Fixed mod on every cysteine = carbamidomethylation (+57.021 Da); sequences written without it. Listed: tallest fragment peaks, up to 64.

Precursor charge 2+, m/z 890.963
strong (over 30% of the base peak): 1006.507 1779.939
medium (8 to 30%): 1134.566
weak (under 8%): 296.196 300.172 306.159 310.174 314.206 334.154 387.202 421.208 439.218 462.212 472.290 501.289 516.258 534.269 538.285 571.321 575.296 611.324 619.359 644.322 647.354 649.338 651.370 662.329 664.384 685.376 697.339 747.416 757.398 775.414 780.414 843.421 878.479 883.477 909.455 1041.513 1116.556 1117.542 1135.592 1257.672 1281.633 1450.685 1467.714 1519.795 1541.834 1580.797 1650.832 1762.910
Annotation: b3-H2O at 296.196 | internal LW at 300.172 | internal WF-CO at 306.159 | y2 at 310.174 | b3 at 314.206 | internal WF at 334.154 | internal SLW at 387.202 | y3-H2O at 421.208 | y3 at 439.218 | internal WFQ at 462.212 | internal SLWF at 534.269 | y4 at 538.285 | internal LWFQ at 575.296 | a5 at 619.359 | b5 at 647.354 | y5 at 651.370 | internal PEELVE at 697.339 | a6 at 747.416 | b6-H2O at 757.398 | b6 at 775.414 | y6 at 780.414 | y7 at 909.455 | y8 at 1006.507 | y9-H2O at 1116.556 | y9-NH3 at 1117.542 | y9 at 1134.566 | y10 at 1281.633 | y11-NH3 at 1450.685 | y11 at 1467.714 | y12 at 1580.797
Match: ISLWFQPEELVEYK
Probability: 99%
Chemical formula: C86H125N17O24
Monoisotopic mass: 1779.9083 Da
Intensity explained: 49%
Cleavages seen: 11 of 13
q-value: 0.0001
Species: Mus musculus
Measured neutral mass: 1779.911 Da

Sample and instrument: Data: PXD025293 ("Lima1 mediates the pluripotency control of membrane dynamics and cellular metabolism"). The sample comes from Mus musculus. Recorded for this sample: treatment: proximity-dependent biotinylation of Lima1 interactors; extract: anti-biotin antibody enrichment of biotinylated peptides. The protease used was trypsin. Instrument = timsTOF Pro. The peak lists were processed by MaxQuant, which moves fragments of known charge to their 1+ m/z.